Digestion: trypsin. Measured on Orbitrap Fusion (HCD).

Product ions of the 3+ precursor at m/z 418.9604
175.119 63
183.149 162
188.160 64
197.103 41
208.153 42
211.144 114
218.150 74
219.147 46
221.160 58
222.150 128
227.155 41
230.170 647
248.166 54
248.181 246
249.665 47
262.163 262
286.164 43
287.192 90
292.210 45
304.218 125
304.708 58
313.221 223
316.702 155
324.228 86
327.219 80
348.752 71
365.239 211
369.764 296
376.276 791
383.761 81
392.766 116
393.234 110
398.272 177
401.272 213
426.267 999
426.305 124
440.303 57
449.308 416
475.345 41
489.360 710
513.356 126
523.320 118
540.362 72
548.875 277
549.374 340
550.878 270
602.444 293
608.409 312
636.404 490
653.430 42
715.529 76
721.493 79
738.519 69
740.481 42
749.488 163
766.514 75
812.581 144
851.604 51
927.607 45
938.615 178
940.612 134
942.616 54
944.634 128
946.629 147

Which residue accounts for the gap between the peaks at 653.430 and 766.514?
Spacing 113.084 -> leucine or isoleucine (L/I), residue mass 113.084.

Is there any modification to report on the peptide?
Yes: a TMT 6/10/11-plex tag on the N-terminus and a TMT 6/10/11-plex tag on K7.

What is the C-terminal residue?
It is lysine (K).

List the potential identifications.
[TMT6plex]-GRPLLLK[TMT6plex] (confidence 0.99)

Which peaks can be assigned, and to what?
int(PL-CO)	183.15
int(PL)	211.14
b2++	222.15
tag ion	230.17
b3-NH3++	262.16
b1	287.19
int(PLL)	324.23
b4++	327.22
y1	376.28
b5++	383.76
b2-NH3	426.27
b6++	440.30
y2	489.36
b3-NH3	523.32
y3	602.44
b4-NH3	636.40
b4	653.43
y4	715.53
a5	738.52
b5-NH3	749.49
b5	766.51
y5	812.58

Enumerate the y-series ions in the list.
y1, y2, y3, y4 and y5.